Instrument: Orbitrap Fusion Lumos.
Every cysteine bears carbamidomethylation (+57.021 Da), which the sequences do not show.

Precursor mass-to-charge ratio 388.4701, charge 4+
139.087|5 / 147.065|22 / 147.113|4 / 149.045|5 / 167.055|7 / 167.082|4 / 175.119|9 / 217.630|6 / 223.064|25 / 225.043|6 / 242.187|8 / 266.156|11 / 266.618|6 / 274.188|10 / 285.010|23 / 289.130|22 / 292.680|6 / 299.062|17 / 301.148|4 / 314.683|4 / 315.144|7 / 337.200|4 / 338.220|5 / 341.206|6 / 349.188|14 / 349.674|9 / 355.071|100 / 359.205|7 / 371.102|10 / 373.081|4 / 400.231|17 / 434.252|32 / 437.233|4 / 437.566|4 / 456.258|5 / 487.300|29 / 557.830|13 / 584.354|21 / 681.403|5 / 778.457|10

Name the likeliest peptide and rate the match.
LKPPRT[+79.9663]PPPPSRK
Confidence: confident, 99%

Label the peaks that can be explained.
147.113: y_1
487.300: y_4
584.354: y_5
292.680: y_5(2+)
681.403: y_6
341.206: y_6(2+)
778.457: y_7
437.233: y_11(3+)
242.187: b_2
557.830: y_10-98(2+)
338.220: b_6-98(2+)
437.566: y_11(3+) iso1

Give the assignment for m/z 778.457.
Assignment for m/z 778.457: y_7, i.e. the last 7 residues (PPPPSRK), charge 1+.